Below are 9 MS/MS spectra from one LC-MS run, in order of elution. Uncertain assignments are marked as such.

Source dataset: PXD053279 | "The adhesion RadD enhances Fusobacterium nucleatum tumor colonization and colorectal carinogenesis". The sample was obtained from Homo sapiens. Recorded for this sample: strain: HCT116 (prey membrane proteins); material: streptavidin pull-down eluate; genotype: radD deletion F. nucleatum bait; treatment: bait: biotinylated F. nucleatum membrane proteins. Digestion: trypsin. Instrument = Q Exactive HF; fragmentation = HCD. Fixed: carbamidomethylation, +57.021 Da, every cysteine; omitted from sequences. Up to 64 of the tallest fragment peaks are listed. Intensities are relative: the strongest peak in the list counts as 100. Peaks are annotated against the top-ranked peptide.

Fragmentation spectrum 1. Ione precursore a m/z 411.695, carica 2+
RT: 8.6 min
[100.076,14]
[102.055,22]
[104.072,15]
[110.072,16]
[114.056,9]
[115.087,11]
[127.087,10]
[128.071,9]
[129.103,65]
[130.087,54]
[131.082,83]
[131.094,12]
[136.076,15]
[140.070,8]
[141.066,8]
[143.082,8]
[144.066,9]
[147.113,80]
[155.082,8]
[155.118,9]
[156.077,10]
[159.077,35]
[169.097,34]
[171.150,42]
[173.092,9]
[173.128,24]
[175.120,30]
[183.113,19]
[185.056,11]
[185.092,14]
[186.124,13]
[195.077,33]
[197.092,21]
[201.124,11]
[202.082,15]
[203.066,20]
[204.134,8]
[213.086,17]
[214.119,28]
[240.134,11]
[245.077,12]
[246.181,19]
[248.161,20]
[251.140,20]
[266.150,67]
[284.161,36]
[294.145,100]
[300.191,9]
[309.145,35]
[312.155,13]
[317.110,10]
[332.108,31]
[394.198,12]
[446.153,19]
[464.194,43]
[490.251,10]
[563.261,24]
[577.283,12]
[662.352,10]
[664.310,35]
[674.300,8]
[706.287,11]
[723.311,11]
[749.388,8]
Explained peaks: none made
Ranked matches: unidentified

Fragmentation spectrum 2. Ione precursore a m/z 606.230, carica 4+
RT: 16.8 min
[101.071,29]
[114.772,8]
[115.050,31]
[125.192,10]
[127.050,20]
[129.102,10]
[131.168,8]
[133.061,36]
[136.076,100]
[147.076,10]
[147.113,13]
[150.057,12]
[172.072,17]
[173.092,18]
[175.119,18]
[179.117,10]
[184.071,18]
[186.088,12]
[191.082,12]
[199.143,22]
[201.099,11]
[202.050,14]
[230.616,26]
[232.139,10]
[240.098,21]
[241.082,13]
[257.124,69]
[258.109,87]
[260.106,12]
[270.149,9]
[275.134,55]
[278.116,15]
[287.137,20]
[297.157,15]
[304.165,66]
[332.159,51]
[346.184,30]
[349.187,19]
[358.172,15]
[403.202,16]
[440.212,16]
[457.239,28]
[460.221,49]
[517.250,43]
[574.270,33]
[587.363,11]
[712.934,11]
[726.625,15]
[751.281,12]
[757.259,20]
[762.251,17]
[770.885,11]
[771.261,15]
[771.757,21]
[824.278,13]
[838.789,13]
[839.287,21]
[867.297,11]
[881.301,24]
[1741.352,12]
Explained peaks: none made
Ranked matches: no peptide assigned

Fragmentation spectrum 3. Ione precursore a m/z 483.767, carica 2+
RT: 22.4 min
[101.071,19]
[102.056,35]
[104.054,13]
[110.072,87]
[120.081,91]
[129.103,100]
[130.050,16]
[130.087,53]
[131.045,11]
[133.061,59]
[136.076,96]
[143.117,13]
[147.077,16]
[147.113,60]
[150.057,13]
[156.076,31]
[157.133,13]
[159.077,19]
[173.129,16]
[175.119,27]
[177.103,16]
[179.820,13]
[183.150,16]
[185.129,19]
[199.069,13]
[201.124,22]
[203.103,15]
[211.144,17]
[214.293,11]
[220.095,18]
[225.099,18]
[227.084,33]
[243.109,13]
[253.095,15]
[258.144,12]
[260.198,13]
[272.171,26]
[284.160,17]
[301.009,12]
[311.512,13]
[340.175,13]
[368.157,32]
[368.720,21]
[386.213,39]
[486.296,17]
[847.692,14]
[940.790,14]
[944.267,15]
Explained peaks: none made
Ranked matches: unassigned

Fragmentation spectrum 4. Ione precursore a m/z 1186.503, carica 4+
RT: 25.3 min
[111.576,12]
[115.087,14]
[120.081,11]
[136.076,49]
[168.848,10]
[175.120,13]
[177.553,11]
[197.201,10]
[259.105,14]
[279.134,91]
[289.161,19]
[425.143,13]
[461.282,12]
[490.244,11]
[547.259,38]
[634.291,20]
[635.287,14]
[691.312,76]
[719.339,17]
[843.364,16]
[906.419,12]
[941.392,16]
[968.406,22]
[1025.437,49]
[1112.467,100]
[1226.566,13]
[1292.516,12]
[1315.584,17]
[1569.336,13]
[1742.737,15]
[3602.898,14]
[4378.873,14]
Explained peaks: none made
Ranked matches: no reliable match

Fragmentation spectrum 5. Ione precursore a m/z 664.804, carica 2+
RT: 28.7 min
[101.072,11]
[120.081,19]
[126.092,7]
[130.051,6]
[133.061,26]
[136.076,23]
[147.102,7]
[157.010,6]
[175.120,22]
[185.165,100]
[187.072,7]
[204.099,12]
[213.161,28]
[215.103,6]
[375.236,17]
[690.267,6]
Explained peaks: none made
Ranked matches: unidentified

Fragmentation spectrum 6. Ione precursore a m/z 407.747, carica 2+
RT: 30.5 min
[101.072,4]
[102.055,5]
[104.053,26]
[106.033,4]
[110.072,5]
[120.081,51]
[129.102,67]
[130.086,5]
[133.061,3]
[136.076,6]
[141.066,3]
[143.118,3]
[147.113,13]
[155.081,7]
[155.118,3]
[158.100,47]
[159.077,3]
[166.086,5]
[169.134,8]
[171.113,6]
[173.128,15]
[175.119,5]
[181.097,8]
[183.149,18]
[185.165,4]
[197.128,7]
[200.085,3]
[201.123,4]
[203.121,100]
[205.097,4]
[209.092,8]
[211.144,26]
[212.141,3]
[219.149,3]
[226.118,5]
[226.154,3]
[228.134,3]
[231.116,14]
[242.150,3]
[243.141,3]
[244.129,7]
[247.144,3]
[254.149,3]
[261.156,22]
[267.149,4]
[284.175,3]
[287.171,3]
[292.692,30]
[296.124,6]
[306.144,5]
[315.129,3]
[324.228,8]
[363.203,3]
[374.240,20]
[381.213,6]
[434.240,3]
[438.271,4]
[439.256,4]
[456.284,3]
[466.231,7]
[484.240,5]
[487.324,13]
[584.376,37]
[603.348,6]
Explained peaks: 104.053 (Imm-M) | 129.102 (y(1)-H2O) | 130.086 (y(1)-NH3) | 147.113 (y(1)) | 169.134 (internal VP-CO) | 183.149 (internal PL-CO) | 197.128 (internal VP) | 203.121 (a(2)) | 211.144 (internal PL) | 228.134 (internal LN) | 231.116 (b(2)) | 244.129 (y(2)-NH3) | 261.156 (y(2)) | 292.692 (y(5)^2+) | 324.228 (internal PLL) | 374.240 (y(3)) | 438.271 (internal PLLN) | 487.324 (y(4)) | 584.376 (y(5))
Ranked matches:
#1 MVPLLNK (confidence 0.90)
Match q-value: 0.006; Species: Homo sapiens; Residues whose order the peaks leave open: M1-V2

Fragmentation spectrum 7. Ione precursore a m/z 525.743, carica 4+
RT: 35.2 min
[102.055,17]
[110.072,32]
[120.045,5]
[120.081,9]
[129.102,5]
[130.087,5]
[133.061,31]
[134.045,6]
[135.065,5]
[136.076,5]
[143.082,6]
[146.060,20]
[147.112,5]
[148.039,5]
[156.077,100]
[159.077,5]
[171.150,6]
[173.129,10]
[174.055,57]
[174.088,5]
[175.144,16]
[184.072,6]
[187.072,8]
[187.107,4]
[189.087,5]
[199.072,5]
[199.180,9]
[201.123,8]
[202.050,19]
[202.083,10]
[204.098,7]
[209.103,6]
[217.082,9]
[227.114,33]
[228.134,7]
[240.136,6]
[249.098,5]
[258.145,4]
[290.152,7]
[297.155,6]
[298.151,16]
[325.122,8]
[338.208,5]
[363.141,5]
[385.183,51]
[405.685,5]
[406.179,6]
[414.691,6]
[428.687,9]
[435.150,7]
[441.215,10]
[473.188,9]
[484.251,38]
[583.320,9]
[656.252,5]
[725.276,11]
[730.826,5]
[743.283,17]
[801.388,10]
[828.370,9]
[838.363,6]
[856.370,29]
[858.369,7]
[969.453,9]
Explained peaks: none made
Ranked matches: no confident match

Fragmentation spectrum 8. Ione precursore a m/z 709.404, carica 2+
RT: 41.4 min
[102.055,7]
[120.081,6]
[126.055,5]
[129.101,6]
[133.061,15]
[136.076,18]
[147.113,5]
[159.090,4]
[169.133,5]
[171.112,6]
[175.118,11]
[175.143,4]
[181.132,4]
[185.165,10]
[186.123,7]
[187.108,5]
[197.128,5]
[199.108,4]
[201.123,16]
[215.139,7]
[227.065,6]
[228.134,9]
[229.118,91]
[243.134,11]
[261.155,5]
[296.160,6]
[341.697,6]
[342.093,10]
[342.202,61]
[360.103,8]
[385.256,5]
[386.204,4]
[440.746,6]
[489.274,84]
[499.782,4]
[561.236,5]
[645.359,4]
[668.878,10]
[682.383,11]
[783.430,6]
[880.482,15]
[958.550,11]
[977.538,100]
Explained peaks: 102.055 (Imm-E) | 169.133 (internal VP-CO) | 171.112 (internal PT-CO) | 175.118 (y(1)) | 197.128 (internal VP) | 199.108 (internal PT) | 201.123 (a(2)) | 215.139 (internal EL-CO) | 229.118 (b(2)) | 243.134 (internal EL) | 296.160 (internal PPT) | 341.697 (y(6)^2+) | 342.202 (b(3)) | 385.256 (y(3)) | 440.746 (y(8)^2+) | 489.274 (y(9)^2+) | 682.383 (y(6)) | 783.430 (y(7)) | 880.482 (y(8)) | 977.538 (y(9))
Ranked matches:
#1 VELVPPTPAEIPR (confidence 0.95)
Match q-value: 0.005; Residues whose order the peaks leave open: V1-E2, P8-E10, I11-P12

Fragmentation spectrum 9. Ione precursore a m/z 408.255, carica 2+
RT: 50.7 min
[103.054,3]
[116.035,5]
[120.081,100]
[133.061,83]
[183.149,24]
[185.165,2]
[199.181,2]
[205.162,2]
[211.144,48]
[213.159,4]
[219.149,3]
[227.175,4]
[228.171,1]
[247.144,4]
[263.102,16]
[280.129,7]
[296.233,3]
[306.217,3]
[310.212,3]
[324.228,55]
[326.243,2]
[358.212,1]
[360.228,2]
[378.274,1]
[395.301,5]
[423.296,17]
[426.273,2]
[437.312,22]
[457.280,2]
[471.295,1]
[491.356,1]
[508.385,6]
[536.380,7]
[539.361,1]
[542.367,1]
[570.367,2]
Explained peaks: none made
Ranked matches: not identified